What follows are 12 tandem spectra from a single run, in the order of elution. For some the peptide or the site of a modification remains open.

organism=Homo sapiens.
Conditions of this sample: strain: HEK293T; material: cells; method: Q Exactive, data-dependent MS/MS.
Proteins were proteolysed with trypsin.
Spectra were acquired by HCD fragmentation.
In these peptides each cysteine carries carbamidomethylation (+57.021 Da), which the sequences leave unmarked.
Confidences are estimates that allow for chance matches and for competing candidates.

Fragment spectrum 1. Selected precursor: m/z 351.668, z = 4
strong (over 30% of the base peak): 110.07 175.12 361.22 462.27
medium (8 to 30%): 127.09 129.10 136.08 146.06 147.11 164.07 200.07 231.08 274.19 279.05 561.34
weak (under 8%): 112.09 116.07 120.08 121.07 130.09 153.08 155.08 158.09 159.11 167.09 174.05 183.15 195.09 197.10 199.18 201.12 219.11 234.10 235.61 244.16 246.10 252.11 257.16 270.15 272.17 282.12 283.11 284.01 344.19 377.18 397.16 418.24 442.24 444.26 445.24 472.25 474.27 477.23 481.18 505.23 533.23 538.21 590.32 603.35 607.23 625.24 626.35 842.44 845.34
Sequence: M(ox)YGGHGSHVTSVR
Confidence: secure
Calculated mass: 1402.6412 Da | Species: Homo sapiens
Fragment ions: 175.12 [y1]; 274.19 [y2]; 361.22 [y3]; 462.27 [y4]; 561.34 [y5]; 842.44 [y8]; 158.09 [y1-NH3]; 257.16 [y2-NH3]; 344.19 [y3-NH3]; 444.26 [y4-H2O]; 445.24 [y4-NH3]; 283.11 [a2]; 167.09 [int(GH-CO)]; 195.09 [int(GH)]; 201.12 [int(VT)]; 252.11 [int(GGH)]; 282.12 [int(HGS)]; 110.07 [H immonium]; 112.09 [R-NH3 immonium]; 136.08 [Y immonium]

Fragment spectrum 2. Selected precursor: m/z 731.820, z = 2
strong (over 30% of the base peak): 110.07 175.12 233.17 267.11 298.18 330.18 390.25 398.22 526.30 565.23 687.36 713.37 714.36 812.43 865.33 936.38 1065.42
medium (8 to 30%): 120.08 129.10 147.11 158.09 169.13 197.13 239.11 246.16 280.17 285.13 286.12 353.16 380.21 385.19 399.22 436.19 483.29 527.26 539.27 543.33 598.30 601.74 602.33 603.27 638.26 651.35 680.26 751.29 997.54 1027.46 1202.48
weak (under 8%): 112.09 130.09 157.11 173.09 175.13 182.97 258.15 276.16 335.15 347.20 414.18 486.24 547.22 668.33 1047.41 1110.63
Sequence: IFHEANADECEK
Confidence: secure
Calculated mass: 1461.6194 Da | Species: Homo sapiens
Fragment ions: 147.11 [y1]; 276.16 [y2]; 436.19 [y3]; 565.23 [y4]; 680.26 [y5]; 751.29 [y6]; 865.33 [y7]; 936.38 [y8]; 1065.42 [y9]; 1202.48 [y10]; 601.74 [y10++]; 398.22 [b3]; 527.26 [b4]; 598.30 [b5]; 1027.46 [b9]; 129.10 [y1-H2O]; 130.09 [y1-NH3]; 258.15 [y2-H2O]; 547.22 [y4-H2O]; 1047.41 [y9-H2O]; 380.21 [b3-H2O]; 233.17 [a2]; 239.11 [int(HE-CO)]; 267.11 [int(HE)]; 285.13 [int(FH)]; 414.18 [int(FHE)]; 110.07 [H immonium]; 120.08 [F immonium]

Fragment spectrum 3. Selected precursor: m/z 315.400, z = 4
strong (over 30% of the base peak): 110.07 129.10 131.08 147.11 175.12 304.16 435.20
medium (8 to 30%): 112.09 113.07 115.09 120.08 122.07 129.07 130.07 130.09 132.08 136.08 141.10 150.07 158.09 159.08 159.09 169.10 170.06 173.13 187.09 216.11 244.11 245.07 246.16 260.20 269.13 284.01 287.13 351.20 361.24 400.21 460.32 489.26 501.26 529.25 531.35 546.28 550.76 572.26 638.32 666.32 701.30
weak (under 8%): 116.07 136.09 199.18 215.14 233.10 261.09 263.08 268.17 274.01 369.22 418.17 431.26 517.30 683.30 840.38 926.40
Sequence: SAGWREHMER
Confidence: secure
Calculated mass: 1257.5673 Da | Species: Homo sapiens
Fragment ions: 175.12 [y1]; 304.16 [y2]; 435.20 [y3]; 572.26 [y4]; 701.30 [y5]; 550.76 [y8++]; 159.08 [b2]; 158.09 [y1-NH3]; 287.13 [y2-NH3]; 418.17 [y3-NH3]; 683.30 [y5-H2O]; 840.38 [y6-NH3]; 131.08 [a2]; 129.07 [int(AG)]; 216.11 [int(GW-CO)]; 233.10 [int(ME-CO)]; 244.11 [int(GW)]; 261.09 [int(ME)]; 400.21 [int(GWR)]; 110.07 [H immonium]; 112.09 [R-NH3 immonium]; 159.09 [W immonium]

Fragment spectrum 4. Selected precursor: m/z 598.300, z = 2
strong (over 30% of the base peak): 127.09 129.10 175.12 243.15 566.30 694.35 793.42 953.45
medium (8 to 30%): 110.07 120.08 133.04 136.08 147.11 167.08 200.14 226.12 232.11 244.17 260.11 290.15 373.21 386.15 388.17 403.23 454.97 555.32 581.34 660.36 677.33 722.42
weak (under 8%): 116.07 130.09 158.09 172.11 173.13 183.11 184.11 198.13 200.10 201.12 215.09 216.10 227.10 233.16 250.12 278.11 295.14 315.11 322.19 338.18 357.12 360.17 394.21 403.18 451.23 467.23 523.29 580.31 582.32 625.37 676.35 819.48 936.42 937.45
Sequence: (carb)-AKCVQYLDR
Confidence: secure
Calculated mass: 1194.5815 Da | Species: Homo sapiens
Fragment ions: 175.12 [y1]; 290.15 [y2]; 403.23 [y3]; 566.30 [y4]; 694.35 [y5]; 793.42 [y6]; 953.45 [y7]; 243.15 [b2]; 403.18 [b3]; 158.09 [y1-NH3]; 676.35 [y5-H2O]; 677.33 [y5-NH3]; 936.42 [y7-NH3]; 226.12 [b2-NH3]; 386.15 [b3-NH3]; 232.11 [int(CV-CO)]; 260.11 [int(CV)]; 388.17 [int(CVQ)]; 133.04 [C(cam) immonium]; 136.08 [Y immonium]

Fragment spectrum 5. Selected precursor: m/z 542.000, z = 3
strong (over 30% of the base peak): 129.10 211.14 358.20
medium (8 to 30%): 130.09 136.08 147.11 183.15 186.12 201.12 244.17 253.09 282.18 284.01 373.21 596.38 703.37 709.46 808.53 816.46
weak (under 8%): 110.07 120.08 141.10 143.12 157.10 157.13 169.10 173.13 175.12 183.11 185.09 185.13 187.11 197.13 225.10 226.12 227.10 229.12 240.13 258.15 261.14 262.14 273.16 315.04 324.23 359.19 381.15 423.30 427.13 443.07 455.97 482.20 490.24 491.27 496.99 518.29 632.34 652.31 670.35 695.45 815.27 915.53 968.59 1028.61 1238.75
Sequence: ISGKPILVLANKQDK
Confidence: secure
Calculated mass: 1622.9719 Da | Species: Homo sapiens
Fragment ions: 147.11 [y1]; 262.14 [y2]; 518.29 [y4]; 632.34 [y5]; 703.37 [y6]; 816.46 [y7]; 915.53 [y8]; 1028.61 [y9]; 1238.75 [y11]; 201.12 [b2]; 258.15 [b3]; 596.38 [b6]; 709.46 [b7]; 808.53 [b8]; 129.10 [y1-H2O]; 130.09 [y1-NH3]; 183.11 [b2-H2O]; 240.13 [b3-H2O]; 173.13 [a2]; 273.16 [int(SGK)]; 324.23 [int(PIL)]; 423.30 [int(PILV)]

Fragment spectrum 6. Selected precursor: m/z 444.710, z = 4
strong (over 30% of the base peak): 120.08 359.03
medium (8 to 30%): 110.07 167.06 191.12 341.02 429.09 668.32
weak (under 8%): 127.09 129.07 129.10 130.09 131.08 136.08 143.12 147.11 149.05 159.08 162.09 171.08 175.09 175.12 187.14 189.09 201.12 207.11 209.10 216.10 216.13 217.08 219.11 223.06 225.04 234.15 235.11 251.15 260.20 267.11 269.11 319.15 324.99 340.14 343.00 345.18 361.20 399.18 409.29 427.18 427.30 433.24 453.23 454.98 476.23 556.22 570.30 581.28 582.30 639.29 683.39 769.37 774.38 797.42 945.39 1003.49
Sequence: FSAMHEFQ(deam)NLHAQSK
Confidence: probable
Could also be: FSAMHEFQN(deam)LHAQSK (outside chance)
The doubt is over which residue is modified.
Calculated mass: 1774.8097 Da | Species: Homo sapiens
Fragment ions for the first candidate: 147.11 [y1]; 234.15 [y2]; 433.24 [y4]; 570.30 [y5]; 683.39 [y6]; 797.42 [y7]; 235.11 [b2]; 129.10 [y1-H2O]; 130.09 [y1-NH3]; 216.13 [y2-H2O]; 345.18 [y3-NH3]; 207.11 [a2]; 340.14 [int(AMH)]; 427.18 [int(SAMH)]; 110.07 [H immonium]; 120.08 [F immonium]

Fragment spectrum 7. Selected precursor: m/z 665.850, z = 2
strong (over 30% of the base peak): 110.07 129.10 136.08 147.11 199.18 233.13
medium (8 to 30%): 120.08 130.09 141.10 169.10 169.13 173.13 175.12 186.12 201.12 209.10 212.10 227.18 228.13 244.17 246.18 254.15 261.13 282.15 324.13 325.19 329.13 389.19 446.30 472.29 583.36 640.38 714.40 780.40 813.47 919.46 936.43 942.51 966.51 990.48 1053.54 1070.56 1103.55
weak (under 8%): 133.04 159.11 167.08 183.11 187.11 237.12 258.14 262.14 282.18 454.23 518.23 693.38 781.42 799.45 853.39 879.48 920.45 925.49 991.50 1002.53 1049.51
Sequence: M(ox)IQEVMHSLVK
Confidence: secure
Calculated mass: 1329.6785 Da | Species: Homo sapiens
Fragment ions: 147.11 [y1]; 246.18 [y2]; 446.30 [y4]; 583.36 [y5]; 714.40 [y6]; 813.47 [y7]; 942.51 [y8]; 1070.56 [y9]; 261.13 [b2]; 389.19 [b3]; 518.23 [b4]; 129.10 [y1-H2O]; 130.09 [y1-NH3]; 925.49 [y8-NH3]; 1053.54 [y9-NH3]; 325.19 [b3-CH4SO]; 454.23 [b4-CH4SO]; 233.13 [a2]; 110.07 [H immonium]

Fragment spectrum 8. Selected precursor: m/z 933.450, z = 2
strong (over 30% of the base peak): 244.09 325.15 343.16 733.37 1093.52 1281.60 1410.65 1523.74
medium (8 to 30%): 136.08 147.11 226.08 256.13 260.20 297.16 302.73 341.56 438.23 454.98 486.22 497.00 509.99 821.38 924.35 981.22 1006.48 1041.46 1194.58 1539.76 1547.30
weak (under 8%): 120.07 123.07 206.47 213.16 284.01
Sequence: ENVLESTSCLSEEQLK
Confidence: secure
Calculated mass: 1864.8724 Da | Species: Homo sapiens
Fragment ions: 147.11 [y1]; 260.20 [y2]; 733.37 [y6]; 1006.48 [y8]; 1093.52 [y9]; 1194.58 [y10]; 1281.60 [y11]; 1410.65 [y12]; 1523.74 [y13]; 244.09 [b2]; 343.16 [b3]; 226.08 [b2-H2O]; 325.15 [b3-H2O]; 438.23 [b4-H2O]; 213.16 [int(VL)]

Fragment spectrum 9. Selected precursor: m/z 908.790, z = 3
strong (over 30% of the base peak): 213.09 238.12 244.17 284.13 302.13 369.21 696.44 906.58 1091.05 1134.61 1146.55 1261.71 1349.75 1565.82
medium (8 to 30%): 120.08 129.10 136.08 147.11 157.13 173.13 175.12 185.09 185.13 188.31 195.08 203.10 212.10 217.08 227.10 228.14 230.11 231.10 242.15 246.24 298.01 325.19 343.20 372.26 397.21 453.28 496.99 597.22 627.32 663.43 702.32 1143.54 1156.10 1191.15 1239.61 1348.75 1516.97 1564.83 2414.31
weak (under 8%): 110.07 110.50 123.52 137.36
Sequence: ETAIQ(deam)TEDSAISESPEEPLPNLKPK
Confidence: favoured
Could also be: ETAIQTEDSAISESPEEPLPNLKPK with an M+1 precursor (outside chance)
Deamidation and a 13C precursor both add about 1 Da.
Species: Homo sapiens
Fragment ions for the first candidate: 147.11 [y1]; 244.17 [y2]; 372.26 [y3]; 696.44 [y6]; 906.58 [y8]; 1261.71 [y11]; 1348.75 [y12]; 1564.83 [y14]; 1091.05 [y20++]; 231.10 [b2]; 302.13 [b3]; 129.10 [y1-H2O]; 213.09 [b2-H2O]; 284.13 [b3-H2O]; 397.21 [b4-H2O]; 203.10 [a2]; 157.13 [int(AI-CO)]; 185.09 [int(SP)]; 185.13 [int(AI)]; 212.10 [int(PN)]; 217.08 [int(SE)]; 227.10 [int(PE)]; 228.14 [int(NL)]; 325.19 [int(LPN)]; 453.28 [int(PNLK)]

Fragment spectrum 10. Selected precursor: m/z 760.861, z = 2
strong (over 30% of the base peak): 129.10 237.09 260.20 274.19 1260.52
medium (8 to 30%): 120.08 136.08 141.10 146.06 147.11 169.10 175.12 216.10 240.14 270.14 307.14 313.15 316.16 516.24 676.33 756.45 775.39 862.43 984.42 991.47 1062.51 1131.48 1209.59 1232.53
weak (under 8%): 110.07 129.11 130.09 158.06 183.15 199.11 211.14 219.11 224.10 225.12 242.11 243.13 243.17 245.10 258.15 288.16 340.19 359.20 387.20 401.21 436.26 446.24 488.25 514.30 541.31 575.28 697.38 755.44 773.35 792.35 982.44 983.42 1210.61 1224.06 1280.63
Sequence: (ac)-TPAFAESVTEGDVR
Confidence: probable
Calculated mass: 1519.7155 Da | Species: Homo sapiens
Fragment ions: 175.12 [y1]; 274.19 [y2]; 446.24 [y4]; 575.28 [y5]; 676.33 [y6]; 775.39 [y7]; 862.43 [y8]; 991.47 [y9]; 1062.51 [y10]; 1209.59 [y11]; 1280.63 [y12]; 270.14 [int(SVT-H2O)]; 288.16 [int(SVT)]; 316.16 [int(PAF)]; 387.20 [int(PAFA)]; 516.24 [int(PAFAE)]; 120.08 [F immonium]

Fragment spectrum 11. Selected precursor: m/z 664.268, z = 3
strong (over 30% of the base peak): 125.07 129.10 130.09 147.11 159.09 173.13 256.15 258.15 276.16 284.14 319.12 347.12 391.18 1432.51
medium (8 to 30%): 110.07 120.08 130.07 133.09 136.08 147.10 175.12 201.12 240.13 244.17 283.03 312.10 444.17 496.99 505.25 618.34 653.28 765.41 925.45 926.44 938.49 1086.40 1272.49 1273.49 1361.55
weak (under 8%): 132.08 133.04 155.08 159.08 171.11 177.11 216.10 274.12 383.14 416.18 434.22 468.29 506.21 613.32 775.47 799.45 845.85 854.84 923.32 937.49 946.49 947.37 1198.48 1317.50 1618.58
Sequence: PWCWYCNRDFDDEK
Confidence: secure
Calculated mass: 1989.7774 Da | Species: Homo sapiens
Fragment ions: 147.11 [y1]; 276.16 [y2]; 391.18 [y3]; 506.21 [y4]; 653.28 [y5]; 1198.48 [y9]; 1361.55 [y10]; 947.37 [y13++]; 284.14 [b2]; 444.17 [b3]; 129.10 [y1-H2O]; 130.09 [y1-NH3]; 258.15 [y2-H2O]; 130.07 [y2-NH3++]; 256.15 [a2]; 416.18 [a3]; 319.12 [int(WC-CO)]; 347.12 [int(WC)]; 120.08 [F immonium]; 133.04 [C(cam) immonium]; 136.08 [Y immonium]; 159.09 [W immonium]

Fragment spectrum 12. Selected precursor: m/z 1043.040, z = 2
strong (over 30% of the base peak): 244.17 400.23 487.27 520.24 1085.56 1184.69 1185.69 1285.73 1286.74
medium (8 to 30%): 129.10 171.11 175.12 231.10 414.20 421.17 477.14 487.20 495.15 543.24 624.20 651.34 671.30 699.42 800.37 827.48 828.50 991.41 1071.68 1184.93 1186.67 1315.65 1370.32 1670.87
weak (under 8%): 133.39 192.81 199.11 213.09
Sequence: TPNTEQQTPLFQVISPQR with an M+1 precursor
Confidence: favoured
Could also be: TPNTEQQ(deam)TPLFQVISPQR (outside chance)
Deamidation and a 13C precursor both add about 1 Da.
Species: Homo sapiens
Fragment ions for the first candidate: 175.12 [y1]; 400.23 [y3]; 487.27 [y4]; 699.42 [y6]; 827.48 [y7]; 1184.69 [y10]; 1285.73 [y11]; 1670.87 [y14]; 199.11 [b2]; 414.20 [b4]; 543.24 [b5]; 671.30 [b6]; 171.11 [a2]; 213.09 [int(TE-H2O)]; 231.10 [int(TE)]; 1185.69 [y10 M+1]; 1286.74 [y11 M+1]